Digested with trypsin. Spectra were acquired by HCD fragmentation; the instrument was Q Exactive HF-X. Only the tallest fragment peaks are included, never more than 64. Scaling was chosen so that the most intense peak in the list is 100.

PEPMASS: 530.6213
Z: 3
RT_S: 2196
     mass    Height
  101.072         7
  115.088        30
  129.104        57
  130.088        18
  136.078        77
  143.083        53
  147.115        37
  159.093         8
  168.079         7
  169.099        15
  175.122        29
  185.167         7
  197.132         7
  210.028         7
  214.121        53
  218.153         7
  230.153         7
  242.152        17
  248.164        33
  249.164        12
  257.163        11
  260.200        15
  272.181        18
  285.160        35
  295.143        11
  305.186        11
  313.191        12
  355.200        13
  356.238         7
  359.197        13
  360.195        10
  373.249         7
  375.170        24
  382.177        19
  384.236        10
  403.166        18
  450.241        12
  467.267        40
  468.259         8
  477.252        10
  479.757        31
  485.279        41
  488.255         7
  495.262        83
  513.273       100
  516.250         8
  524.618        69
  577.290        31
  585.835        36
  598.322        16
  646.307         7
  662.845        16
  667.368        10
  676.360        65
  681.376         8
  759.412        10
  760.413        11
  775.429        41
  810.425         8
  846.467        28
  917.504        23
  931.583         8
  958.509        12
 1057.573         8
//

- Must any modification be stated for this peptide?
  None.

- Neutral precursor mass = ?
  1588.842 Da [(m/z − 1.00728) × 3].

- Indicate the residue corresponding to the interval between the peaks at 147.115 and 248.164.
  A difference of 101.049 is observed; it matches threonine (T), residue mass 101.048.

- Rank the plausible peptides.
  QGAYIVGVRPGDETK (99%)

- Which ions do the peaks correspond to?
  - 101.072: a(1)
- 129.104: y(1)-H2O
- 130.088: y(1)-NH3
- 136.078: immonium Y
- 147.115: y(1)
- 168.079: b(2)-H2O
- 230.153: y(2)-H2O
- 248.164: y(2)
- 359.197: y(3)-H2O
- 403.166: b(4)-NH3
- 479.757: y(9)++
- 516.250: b(5)-NH3
- 524.618: prec-H2O+++
- 585.835: y(11)++
- 598.322: b(12)-H2O++
- 646.307: y(6)
- 662.845: b(13)-H2O++
- 667.368: y(12)++
- 958.509: y(9)
- 1057.573: y(10)
Probably mixed in: AAAAVVSDDLK, charge 2, m/z 530.30; its peaks: b(2) 143.083, b(3) 214.121, y(2) 260.200, b(4) 285.160, y(5) 577.290, y(6) 676.360, y(7) 775.429, y(8) 846.467, y(9) 917.504